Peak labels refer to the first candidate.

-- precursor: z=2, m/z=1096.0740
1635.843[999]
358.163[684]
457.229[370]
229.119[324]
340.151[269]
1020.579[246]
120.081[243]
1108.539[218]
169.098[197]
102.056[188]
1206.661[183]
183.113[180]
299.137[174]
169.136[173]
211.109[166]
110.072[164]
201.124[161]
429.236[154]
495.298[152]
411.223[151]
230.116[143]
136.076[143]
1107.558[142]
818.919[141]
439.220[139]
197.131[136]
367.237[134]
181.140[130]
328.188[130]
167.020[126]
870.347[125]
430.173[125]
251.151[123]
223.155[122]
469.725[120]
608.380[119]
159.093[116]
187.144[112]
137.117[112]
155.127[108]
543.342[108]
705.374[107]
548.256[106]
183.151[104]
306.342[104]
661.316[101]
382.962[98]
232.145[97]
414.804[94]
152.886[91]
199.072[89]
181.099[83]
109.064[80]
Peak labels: a1 (102.056) | imm W (159.093) | y1 (181.140) | a2 (201.124) | b2-H2O (211.109) | b2 (229.119) | PSN internal (299.137) | VEV internal (328.188) | b3-H2O (340.151) | b3 (358.163) | y3 (367.237) | a4 (429.236) | PSNM internal (430.173) | b4-H2O (439.220) | b4 (457.229) | y5 (495.298) | y6 (608.380) | y11 (1020.579) | y12 (1206.661) | y16 (1635.843)
Peptide call: EVEVVPSNMWGGQGLLGASVR(+6.02)
Assignment confidence: near certain
Modifications: a heavy SILAC label on R21
Share of listed intensity explained: 54%
Source protein: Golgi reassembly-stacking protein 1 (GORASP1, Q9BQQ3)
Location: 81-101
Species: Homo sapiens

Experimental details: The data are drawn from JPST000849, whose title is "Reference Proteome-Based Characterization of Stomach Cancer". Sampled organism(s): Homo sapiens. Sample conditions: strain: SNU-16; material: cells; health: stomach cancer; fraction: fraction 6. Protein digestion was performed with trypsin. MS/MS on Q Exactive, fragmentation by HCD.